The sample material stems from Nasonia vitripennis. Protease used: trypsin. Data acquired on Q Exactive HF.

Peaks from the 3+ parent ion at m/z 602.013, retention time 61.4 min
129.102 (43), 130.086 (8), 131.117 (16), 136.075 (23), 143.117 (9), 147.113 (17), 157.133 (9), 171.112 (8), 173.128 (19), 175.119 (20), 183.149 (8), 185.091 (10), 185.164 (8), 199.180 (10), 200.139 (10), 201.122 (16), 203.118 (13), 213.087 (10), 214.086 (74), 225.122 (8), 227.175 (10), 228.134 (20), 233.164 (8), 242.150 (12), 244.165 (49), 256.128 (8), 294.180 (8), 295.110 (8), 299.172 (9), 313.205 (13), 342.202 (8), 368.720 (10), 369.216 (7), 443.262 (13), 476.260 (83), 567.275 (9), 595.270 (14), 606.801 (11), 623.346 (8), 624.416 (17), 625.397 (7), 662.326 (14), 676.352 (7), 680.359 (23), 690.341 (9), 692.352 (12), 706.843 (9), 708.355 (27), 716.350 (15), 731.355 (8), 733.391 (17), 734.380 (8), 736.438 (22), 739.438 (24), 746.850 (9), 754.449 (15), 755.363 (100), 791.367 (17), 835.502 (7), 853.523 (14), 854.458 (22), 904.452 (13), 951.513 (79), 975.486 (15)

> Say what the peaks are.
147.113 (y1), 244.165 (y2), 624.416 (y6), 739.438 (y7), 854.458 (y8), 951.513 (y9), 476.260 (y9++), 201.122 (b2), 443.262 (b4), 754.449 (b7), 853.523 (b8), 129.102 (y1-H2O), 130.086 (y1-NH3), 736.438 (b7-H2O), 368.720 (b7-H2O++), 369.216 (b7-NH3++), 835.502 (b8-H2O), 173.128 (a2), 595.270 (int. PDDGPL)

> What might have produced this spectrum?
{"LSKNPLTVPDDGPLLPK": 0.99}

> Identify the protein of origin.
Uncharacterized protein (A0A7M7QQB5), residues 497 to 513.

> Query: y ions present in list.
y1, y2, y6, y7, y8 and y9.

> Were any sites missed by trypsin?
Uncut after K3; total 1.

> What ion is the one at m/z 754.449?
Peak at m/z 754.449, assigned b7: the first 7 residues (LSKNPLT), charge 1+.